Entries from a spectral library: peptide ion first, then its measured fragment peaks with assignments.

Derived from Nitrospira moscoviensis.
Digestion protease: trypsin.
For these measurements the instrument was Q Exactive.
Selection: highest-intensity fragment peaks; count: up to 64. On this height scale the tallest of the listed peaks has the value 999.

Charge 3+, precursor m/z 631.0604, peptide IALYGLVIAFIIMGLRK
m/z 133.086 (I=108)
m/z 136.076 (I=557) immonium Y
m/z 141.055 (I=61)
m/z 143.118 (I=88) int GL-CO
m/z 152.070 (I=59)
m/z 155.071 (I=277)
m/z 157.134 (I=731) a2
m/z 171.113 (I=166) int GL
m/z 173.081 (I=64)
m/z 181.097 (I=68)
m/z 185.129 (I=999) b2
m/z 185.165 (I=181) int LV-CO
m/z 199.133 (I=122)
m/z 213.160 (I=92) int LV
m/z 221.093 (I=142) int YG
m/z 225.160 (I=68)
m/z 240.124 (I=87)
m/z 242.151 (I=68)
m/z 249.161 (I=266) int LY-CO
m/z 253.192 (I=124)
m/z 264.097 (I=87)
m/z 265.083 (I=136)
m/z 266.102 (I=169)
m/z 270.182 (I=300) int GLV
m/z 277.155 (I=128) int LY
m/z 279.205 (I=109)
m/z 282.105 (I=139)
m/z 282.136 (I=68)
m/z 283.130 (I=73)
m/z 284.115 (I=102)
m/z 284.197 (I=78) int VIA
m/z 289.156 (I=84)
m/z 298.214 (I=149) b3
m/z 332.199 (I=60) int IAF
m/z 334.177 (I=677) int LYG
m/z 341.220 (I=89)
m/z 383.267 (I=72) int GLVI
m/z 405.210 (I=63)
m/z 405.254 (I=99)
m/z 419.267 (I=99)
m/z 433.247 (I=107) int YGLV
m/z 444.188 (I=65)
m/z 447.260 (I=72) int LYGL
m/z 454.303 (I=88)
m/z 469.329 (I=79)
m/z 473.324 (I=195) y4
m/z 490.303 (I=83)
m/z 501.311 (I=70)
m/z 525.326 (I=84)
m/z 589.354 (I=74)
m/z 604.364 (I=208) y5
m/z 617.367 (I=100)
m/z 702.443 (I=63)
m/z 717.445 (I=361) y6
m/z 830.527 (I=237) y7
m/z 849.508 (I=74)
m/z 920.540 (I=111)
m/z 977.601 (I=381) y8
m/z 1033.616 (I=111)
m/z 1048.637 (I=641) y9
m/z 1161.719 (I=542) y10
m/z 1260.785 (I=193) y11
m/z 1430.908 (I=64) y13
m/z 1431.895 (I=75)
Assignment confidence: 0.99

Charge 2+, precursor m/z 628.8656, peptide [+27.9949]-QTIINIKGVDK
m/z 87.056 (I=55) immonium N
m/z 87.101 (I=68)
m/z 101.072 (I=171) immonium Q
m/z 102.056 (I=92)
m/z 110.072 (I=347)
m/z 120.081 (I=425)
m/z 129.066 (I=87) a1
m/z 129.103 (I=999) y1-H2O
m/z 130.066 (I=97)
m/z 130.087 (I=265) y1-NH3
m/z 136.076 (I=266)
m/z 141.102 (I=53)
m/z 143.118 (I=50)
m/z 147.113 (I=355) y1
m/z 157.061 (I=165) b1
m/z 157.133 (I=46)
m/z 159.092 (I=57)
m/z 169.097 (I=48)
m/z 169.134 (I=52)
m/z 171.113 (I=49)
m/z 183.150 (I=185)
m/z 186.124 (I=67) int KG
m/z 187.144 (I=130) int TI-CO
m/z 195.077 (I=42)
m/z 197.129 (I=60) int TI-H2O
m/z 199.181 (I=91)
m/z 200.140 (I=98) int IN-CO
m/z 201.124 (I=64)
m/z 209.140 (I=60)
m/z 211.144 (I=58)
m/z 212.103 (I=147)
m/z 215.139 (I=58) int TI
m/z 223.071 (I=44)
m/z 226.120 (I=48)
m/z 227.102 (I=53)
m/z 228.135 (I=261) int IN
m/z 230.114 (I=205) a2
m/z 240.098 (I=421) b2-H2O
m/z 242.186 (I=87) int IK
m/z 258.109 (I=807) b2
m/z 262.140 (I=194) y2
m/z 266.161 (I=49)
m/z 308.160 (I=50)
m/z 325.187 (I=176)
m/z 341.219 (I=126) int IIN
m/z 343.199 (I=81) a3
m/z 353.182 (I=274) b3-H2O
m/z 371.193 (I=243) b3
m/z 400.222 (I=76) y4-H2O
m/z 418.229 (I=296) y4
m/z 443.773 (I=57) y8 2+
m/z 484.271 (I=66)
m/z 512.318 (I=42)
m/z 546.326 (I=199) y5
m/z 580.321 (I=125)
m/z 625.418 (I=50)
m/z 651.399 (I=54)
m/z 659.410 (I=82) y6
m/z 679.386 (I=64)
m/z 740.432 (I=61)
m/z 756.430 (I=52) y7-NH3
m/z 773.453 (I=256) y7
m/z 886.536 (I=303) y8
m/z 999.620 (I=63) y9
Assignment confidence: 0.90

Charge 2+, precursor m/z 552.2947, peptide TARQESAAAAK
m/z 84.045 (I=27) immonium E-H2O
m/z 84.082 (I=630) immonium K-NH3
m/z 86.097 (I=49)
m/z 101.072 (I=32) immonium Q
m/z 101.108 (I=56) immonium K
m/z 102.056 (I=25) immonium E
m/z 110.072 (I=82)
m/z 115.087 (I=63) int AA-CO
m/z 117.581 (I=24)
m/z 129.103 (I=962) y1-H2O
m/z 130.087 (I=612) y1-NH3
m/z 136.076 (I=32)
m/z 143.082 (I=83) int AA
m/z 145.097 (I=70) a2
m/z 147.113 (I=999) y1
m/z 169.086 (I=93)
m/z 173.092 (I=77) b2
m/z 187.098 (I=47)
m/z 195.089 (I=33)
m/z 200.140 (I=170) y2-H2O
m/z 201.124 (I=52) y2-NH3
m/z 218.150 (I=606) y2
m/z 221.086 (I=23)
m/z 223.156 (I=39)
m/z 225.043 (I=29)
m/z 225.074 (I=43)
m/z 239.096 (I=64)
m/z 240.096 (I=23)
m/z 241.093 (I=27)
m/z 289.187 (I=188) y3
m/z 329.194 (I=66) b3
m/z 354.677 (I=21)
m/z 355.069 (I=21)
m/z 360.225 (I=78) y4
m/z 363.680 (I=70) b7-H2O 2+
m/z 372.685 (I=76) b7 2+
m/z 381.128 (I=30)
m/z 394.211 (I=29)
m/z 399.200 (I=39) b8-H2O 2+
m/z 408.204 (I=87) b8 2+
m/z 439.229 (I=26)
m/z 518.296 (I=29) y6
m/z 530.275 (I=34)
m/z 543.286 (I=28) parent-H2O 2+
m/z 558.304 (I=23)
m/z 586.295 (I=57) b5
m/z 655.309 (I=27)
m/z 673.327 (I=43) b6
m/z 714.352 (I=34)
m/z 716.368 (I=57) a7
m/z 744.365 (I=220) b7
m/z 787.408 (I=119) a8
m/z 788.400 (I=41)
m/z 814.412 (I=34)
m/z 815.401 (I=403) b8
m/z 858.310 (I=22)
m/z 858.445 (I=252) a9
m/z 885.443 (I=26)
m/z 886.439 (I=404) b9
m/z 914.463 (I=23) y9-NH3
m/z 929.478 (I=238) a10
m/z 957.474 (I=221) b10
m/z 974.502 (I=25)
m/z 975.484 (I=63)
Assignment confidence: 0.99